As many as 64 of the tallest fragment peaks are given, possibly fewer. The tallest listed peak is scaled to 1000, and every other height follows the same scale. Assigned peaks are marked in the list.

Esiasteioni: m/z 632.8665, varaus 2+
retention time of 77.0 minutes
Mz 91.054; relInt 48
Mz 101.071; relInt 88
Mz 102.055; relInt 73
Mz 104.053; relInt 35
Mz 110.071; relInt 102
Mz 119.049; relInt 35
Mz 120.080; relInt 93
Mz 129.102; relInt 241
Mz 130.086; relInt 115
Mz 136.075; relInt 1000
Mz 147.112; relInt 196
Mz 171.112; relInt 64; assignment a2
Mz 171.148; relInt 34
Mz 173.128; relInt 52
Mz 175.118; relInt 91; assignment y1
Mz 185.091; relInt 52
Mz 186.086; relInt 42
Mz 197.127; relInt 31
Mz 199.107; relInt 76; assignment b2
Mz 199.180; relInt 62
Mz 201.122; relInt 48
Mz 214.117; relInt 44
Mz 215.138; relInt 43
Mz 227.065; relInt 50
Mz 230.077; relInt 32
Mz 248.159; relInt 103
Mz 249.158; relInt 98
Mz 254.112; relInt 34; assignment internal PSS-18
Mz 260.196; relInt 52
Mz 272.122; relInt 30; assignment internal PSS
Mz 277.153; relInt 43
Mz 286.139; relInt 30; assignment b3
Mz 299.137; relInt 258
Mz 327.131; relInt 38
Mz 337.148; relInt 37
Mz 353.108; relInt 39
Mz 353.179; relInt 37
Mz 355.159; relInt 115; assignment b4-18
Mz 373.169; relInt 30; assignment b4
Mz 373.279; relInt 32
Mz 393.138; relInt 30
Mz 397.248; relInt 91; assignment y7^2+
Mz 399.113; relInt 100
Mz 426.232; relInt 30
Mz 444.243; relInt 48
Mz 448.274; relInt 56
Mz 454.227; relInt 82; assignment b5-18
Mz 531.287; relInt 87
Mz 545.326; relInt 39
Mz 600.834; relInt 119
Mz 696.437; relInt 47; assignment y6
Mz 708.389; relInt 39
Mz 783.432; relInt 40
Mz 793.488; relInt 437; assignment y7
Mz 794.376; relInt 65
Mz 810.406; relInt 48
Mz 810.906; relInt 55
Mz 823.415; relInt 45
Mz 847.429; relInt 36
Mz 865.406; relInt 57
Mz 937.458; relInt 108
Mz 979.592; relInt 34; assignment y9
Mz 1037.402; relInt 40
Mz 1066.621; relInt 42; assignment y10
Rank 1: TPSSVPPLLTPR - near certain
Modifications: none | Theoretical neutral mass: 1263.7187 Da | Error: -0.2 ppm | Bonds covered: 6 of 11 | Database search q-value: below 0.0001 | Source protein: IkappaB kinase (IKBKB, A0A671YHB7) | Position in protein: 677-688 | Taxon: Sparus aurata | Precursor neutral mass: 1263.718 Da

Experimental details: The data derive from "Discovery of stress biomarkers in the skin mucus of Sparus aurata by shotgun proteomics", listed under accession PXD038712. This one is from Sparus aurata. The sample: material: skin mucus; treatment: hypoxia. Digestion enzyme: trypsin. Instrument for these spectra: Q Exactive.